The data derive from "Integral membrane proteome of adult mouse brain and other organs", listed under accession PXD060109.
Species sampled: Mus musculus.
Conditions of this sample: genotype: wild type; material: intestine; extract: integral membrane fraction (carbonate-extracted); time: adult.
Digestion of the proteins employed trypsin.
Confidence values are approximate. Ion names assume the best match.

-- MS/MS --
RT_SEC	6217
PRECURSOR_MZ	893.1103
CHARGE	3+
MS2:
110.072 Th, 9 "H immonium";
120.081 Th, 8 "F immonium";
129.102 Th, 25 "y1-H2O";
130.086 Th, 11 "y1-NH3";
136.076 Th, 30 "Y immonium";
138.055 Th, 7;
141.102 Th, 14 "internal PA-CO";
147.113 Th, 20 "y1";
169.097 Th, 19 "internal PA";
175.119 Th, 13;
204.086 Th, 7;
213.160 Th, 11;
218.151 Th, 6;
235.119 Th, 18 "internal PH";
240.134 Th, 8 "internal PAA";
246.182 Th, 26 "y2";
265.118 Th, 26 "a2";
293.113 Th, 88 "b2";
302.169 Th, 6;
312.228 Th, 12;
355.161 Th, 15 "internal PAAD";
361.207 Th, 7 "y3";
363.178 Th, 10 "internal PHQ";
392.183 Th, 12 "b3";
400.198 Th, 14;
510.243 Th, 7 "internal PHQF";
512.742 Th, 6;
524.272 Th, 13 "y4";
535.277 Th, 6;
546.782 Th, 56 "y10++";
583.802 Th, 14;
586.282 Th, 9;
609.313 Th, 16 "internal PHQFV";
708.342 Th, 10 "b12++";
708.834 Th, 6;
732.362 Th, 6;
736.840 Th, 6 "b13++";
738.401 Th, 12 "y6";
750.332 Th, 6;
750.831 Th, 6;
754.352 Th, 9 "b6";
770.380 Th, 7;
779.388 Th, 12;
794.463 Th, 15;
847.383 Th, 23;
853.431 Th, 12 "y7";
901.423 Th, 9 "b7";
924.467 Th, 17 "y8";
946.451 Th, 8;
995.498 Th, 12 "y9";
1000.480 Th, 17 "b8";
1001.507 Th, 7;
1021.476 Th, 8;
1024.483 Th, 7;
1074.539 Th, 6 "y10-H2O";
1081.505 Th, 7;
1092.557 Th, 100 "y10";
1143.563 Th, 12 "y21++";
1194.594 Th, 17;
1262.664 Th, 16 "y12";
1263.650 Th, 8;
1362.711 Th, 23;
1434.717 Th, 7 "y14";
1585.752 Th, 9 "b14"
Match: YEVPHQFVKDGN[+0.9840]GIPAADTLYDVK
Estimated probability: 95%
Chemical formula: C122H181N29O39
Calculated mass: 2676.3071 Da
Precursor error: +0.7 ppm
Backbone bonds with an ion: 17 of 23
Protein's organism: Mus musculus
Precursor neutral mass: 2676.309 Da